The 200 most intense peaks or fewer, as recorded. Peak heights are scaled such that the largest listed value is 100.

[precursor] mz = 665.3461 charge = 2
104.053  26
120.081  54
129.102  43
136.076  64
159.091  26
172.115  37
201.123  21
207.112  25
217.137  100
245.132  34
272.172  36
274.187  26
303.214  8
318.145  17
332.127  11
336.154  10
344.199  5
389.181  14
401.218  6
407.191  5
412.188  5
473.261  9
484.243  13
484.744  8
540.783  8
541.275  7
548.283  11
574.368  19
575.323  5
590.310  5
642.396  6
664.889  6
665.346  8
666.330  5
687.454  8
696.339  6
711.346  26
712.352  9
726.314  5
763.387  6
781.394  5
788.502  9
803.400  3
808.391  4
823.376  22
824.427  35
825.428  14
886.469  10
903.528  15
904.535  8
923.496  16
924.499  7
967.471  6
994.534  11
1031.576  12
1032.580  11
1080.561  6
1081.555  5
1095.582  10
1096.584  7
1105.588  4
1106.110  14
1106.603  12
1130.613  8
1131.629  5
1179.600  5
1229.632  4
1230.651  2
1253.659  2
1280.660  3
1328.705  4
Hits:
  AYTAVLYFEPR (prob. 0.99)
Mods: none
Formula: C64H92N14O17
Precursor error: +0.9 ppm
Matched intensity: 38%
Bond coverage: 8 of 10
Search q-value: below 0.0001
Residues whose order the peaks leave open: A1-Y2, P10-R11
Annotated peaks: imm F = 120.081; imm Y = 136.076; a2 = 207.112; y2 = 272.172; b3-H2O = 318.145; b3 = 336.154; b4-H2O = 389.181; y3 = 401.218; b4 = 407.191; y4 = 548.283; prec^2 = 665.346; y5 = 711.346; y5 isotope = 712.352; y6 = 824.427; y6 isotope = 825.428; y7 = 923.496; y7 isotope = 924.499; y8 = 994.534; y9 = 1095.582; y9 isotope = 1096.584

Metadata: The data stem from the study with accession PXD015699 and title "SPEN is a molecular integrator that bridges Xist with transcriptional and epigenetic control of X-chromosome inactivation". This one is from Mus musculus. Sample details: material: nuclear extract; extract: GFP-trap immunoprecipitate. Proteins were proteolysed with trypsin. Fragmentation by HCD; spectra measured on Q Exactive HF-X.